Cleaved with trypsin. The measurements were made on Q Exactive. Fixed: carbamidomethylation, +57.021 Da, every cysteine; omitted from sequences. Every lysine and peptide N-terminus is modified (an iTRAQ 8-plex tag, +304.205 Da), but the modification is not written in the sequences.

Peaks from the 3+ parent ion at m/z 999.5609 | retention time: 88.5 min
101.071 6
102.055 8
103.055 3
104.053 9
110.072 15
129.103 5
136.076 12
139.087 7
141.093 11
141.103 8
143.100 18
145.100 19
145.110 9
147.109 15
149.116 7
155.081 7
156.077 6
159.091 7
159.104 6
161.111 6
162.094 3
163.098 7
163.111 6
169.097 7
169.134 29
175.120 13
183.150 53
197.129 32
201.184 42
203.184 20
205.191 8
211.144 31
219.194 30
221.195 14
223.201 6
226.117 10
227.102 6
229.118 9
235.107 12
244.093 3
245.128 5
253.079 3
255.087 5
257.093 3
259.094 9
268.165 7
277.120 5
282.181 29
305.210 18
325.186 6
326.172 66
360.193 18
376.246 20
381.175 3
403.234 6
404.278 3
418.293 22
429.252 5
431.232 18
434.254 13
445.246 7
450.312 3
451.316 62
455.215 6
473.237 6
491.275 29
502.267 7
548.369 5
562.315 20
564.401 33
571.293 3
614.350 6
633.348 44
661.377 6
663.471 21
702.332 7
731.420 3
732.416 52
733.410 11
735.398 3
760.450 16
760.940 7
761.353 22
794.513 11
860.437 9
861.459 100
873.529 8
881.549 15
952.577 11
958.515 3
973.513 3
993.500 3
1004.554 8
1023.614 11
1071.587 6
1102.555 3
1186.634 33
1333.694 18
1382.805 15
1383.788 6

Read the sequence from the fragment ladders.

A neutral mass of 2995.661 Da follows from the precursor at m/z 999.5609 with charge 3+.

y ladder as read from the C-terminus, with water plus a proton (19.018) as the base:
y1 451.316: +432.298 = K(+304.21)
y2 564.401: +113.085 = L/I
y3 663.471: +99.070 = V
y4 794.513: +131.042 = M
y5 881.549: +87.036 = S
y6 952.577: +71.028 = A
y7 1023.614: +71.037 = A
y 1382.805: +359.191 = a stretch of undetermined residues
Subtracting the last y ion from MH+: 1613.86 = a stretch of undetermined residues

b series, read from the N-terminus, starting from a proton (1.007):
b1 376.246: +375.239 = A with the terminal +304.21
b2 491.275: +115.029 = D
b3 562.315: +71.040 = A
b4 633.348: +71.033 = A
b5 732.416: +99.068 = V
b6 861.459: +129.043 = E
b7 958.515: +97.056 = P
b8 1071.587: +113.072 = L/I
b9 1186.634: +115.047 = D
b10 1333.694: +147.060 = F

Between the cleavages of b 1333.694 and y 1382.805, by the precursor mass: 281.18 = a stretch of undetermined residues

These steps get as far as ADAAVEPLDF<gap 281.18><gap 359.191>AASMVLK, leaving the gaps open. I and L are not distinguished.

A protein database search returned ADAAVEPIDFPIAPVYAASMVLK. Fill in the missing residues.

281.18 = PIA (calculated 281.174)
359.191 = PVY (calculated 359.185)
Calculated mass 2995.655 Da; observed 2995.661 Da.

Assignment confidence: 99%
Fragment ions: {"b6": 861.459, "internal VEP": 326.172, "y1": 451.316, "b5": 732.416, "b4": 633.348, "b9": 1186.634, "y2": 564.401, "internal PIA": 282.181, "b2": 491.275, "y3": 663.471, "b1": 376.246, "b3": 562.315, "internal SMVL": 431.232, "internal PVY": 360.193, "cleaved tag": 305.210, "b10": 1333.694, "y5": 881.549, "y10": 1382.805, "imm(Y)": 136.076, "y6": 952.577, "y4": 794.513, "y7": 1023.614, "imm(M)": 104.053, "imm(E)": 102.055, "internal PVYAA": 502.267, "internal APV": 268.165, "b8": 1071.587, "internal EPID": 455.215, "internal PIDF": 473.237, "internal FPIA": 429.252, "b7": 958.515}